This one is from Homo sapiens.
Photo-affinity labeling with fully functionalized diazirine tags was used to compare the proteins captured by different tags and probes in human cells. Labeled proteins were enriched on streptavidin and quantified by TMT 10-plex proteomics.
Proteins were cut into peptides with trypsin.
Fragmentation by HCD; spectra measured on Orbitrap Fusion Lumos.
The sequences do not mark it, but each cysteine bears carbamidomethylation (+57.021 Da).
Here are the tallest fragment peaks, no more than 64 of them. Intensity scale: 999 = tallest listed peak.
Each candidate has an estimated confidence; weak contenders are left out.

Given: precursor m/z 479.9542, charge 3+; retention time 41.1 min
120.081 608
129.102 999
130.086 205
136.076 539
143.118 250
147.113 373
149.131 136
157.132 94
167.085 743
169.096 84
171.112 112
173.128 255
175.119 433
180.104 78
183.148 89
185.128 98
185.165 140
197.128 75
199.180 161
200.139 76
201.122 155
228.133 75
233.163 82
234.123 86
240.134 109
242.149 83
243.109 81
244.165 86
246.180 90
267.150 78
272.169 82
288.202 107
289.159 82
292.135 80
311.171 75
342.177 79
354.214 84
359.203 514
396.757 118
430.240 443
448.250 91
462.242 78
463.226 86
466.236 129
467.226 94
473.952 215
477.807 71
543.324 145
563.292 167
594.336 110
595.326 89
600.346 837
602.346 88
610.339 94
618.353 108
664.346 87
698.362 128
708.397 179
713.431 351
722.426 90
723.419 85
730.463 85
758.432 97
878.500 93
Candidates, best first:
  QNIQKILGLAPSR 99%
Formula: C63H112N20O18
Calculated mass: 1436.8463 Da
Precursor error: -3.9 ppm
Explained intensity: 36%
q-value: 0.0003
Taxon: Homo sapiens
Observed mass: 1436.841 Da
Ion assignments:
175.119: y1 +R
359.203: y3 +PS
180.104: y3^2
430.240: y4 +A
543.324: y5 +L
272.169: y5^2
600.346: y6 +G
713.431: y7 +L
477.807: y9^2 +KI
243.109: b2 +QN
342.177: y3-17
466.236: b4-18
467.226: b4-17
594.336: b5-18
595.326: b5-17
708.397: b6-17
354.214: b6-18^2
878.500: b8-17
473.952: p-18^3
242.149: internal-GLA